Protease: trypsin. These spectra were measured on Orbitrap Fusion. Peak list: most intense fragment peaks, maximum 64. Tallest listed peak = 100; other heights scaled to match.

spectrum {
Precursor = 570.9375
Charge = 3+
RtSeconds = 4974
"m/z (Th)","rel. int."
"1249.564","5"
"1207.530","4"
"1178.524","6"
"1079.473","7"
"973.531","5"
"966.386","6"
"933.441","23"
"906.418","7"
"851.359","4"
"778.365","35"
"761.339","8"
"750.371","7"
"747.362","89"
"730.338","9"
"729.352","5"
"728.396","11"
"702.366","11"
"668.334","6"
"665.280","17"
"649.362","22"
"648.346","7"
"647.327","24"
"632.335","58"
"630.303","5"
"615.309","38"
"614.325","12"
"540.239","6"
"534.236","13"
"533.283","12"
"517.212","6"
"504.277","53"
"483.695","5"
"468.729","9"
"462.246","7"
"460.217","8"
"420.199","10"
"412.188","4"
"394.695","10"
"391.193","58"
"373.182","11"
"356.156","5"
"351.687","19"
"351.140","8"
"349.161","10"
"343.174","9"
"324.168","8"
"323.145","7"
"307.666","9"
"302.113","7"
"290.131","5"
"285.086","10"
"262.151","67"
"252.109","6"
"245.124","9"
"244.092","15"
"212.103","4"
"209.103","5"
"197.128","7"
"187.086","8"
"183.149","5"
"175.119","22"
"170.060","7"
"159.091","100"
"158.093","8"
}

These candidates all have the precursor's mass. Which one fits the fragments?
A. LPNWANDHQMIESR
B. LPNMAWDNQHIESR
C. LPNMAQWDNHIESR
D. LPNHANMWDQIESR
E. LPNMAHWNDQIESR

Answer D: LPNHANMWDQIESR.

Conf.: firm
Peak assignments: {"y1-NH3": 158.093, "Imm-W": 159.091, "y1": 175.119, "a2": 183.149, "HA internal": 209.103, "PN internal": 212.103, "DQ internal": 244.092, "y2-NH3": 245.124, "NH internal": 252.109, "y2": 262.151, "WD internal": 302.113, "y5-H2O++": 307.666, "NHA internal": 323.145, "b6++": 324.168, "PNH internal": 349.161, "y3-H2O": 373.182, "y3": 391.193, "PNHA internal": 420.199, "b4": 462.246, "y4": 504.277, "b5": 533.283, "b9++": 540.239, "y5-H2O": 614.325, "y5-NH3": 615.309, "b6-NH3": 630.303, "y5": 632.335, "b6": 647.327, "PNHANM internal": 665.280, "y6-H2O": 729.352, "y6-NH3": 730.338, "y6": 747.362, "a7": 750.371, "b7-NH3": 761.339, "b7": 778.365, "y7": 933.441, "b9": 1079.473, "y9": 1178.524, "b10": 1207.530, "y10": 1249.564}